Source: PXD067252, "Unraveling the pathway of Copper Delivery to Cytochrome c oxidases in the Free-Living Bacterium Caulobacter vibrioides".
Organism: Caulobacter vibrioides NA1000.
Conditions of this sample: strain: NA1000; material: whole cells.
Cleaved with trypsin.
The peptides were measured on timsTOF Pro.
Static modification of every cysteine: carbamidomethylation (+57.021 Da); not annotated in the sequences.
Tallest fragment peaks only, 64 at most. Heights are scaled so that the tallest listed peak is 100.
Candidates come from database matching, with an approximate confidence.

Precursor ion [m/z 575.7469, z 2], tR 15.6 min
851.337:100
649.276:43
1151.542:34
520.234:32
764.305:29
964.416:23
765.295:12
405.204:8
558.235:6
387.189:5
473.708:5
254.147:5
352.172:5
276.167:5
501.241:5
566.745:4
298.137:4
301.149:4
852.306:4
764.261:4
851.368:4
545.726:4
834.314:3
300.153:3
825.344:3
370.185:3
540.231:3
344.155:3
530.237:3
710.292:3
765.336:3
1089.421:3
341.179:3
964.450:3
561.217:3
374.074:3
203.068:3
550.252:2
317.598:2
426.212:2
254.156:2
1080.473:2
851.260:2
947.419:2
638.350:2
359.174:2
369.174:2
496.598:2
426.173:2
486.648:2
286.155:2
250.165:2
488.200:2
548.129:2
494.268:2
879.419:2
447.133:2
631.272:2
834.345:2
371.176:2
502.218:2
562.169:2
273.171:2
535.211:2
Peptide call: ADLSDEDETR [0.99]
Formula: C44H71N13O23 | Monoisotopic mass: 1149.4786 Da | Precursor error: +0.6 ppm | Matched intensity: 62% | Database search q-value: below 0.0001 | Protein match: SDR pteridine reductase (CCNA_00422, A0A0H3C5D6) | Species: Caulobacter vibrioides | Residues the ladder does not order: T9-R10
Peaks accounted for: {"y2 +TR": 276.167, "y3 +E": 405.204, "y4 +D": 520.234, "y5 +E": 649.276, "y6 +D": 764.305, "y7 +S": 851.337, "y7^2+": 426.173, "y8 +L": 964.416, "y9^2+ +D": 540.231, "b3 +ADL": 300.153, "b4 +S": 387.189, "b5 +D": 502.218, "y5-H2O": 631.272, "y7-NH3": 834.314, "y8-H2O^2+": 473.708, "b4-H2O": 369.174, "precursor-H2O^2+": 566.745, "int SDED": 447.133}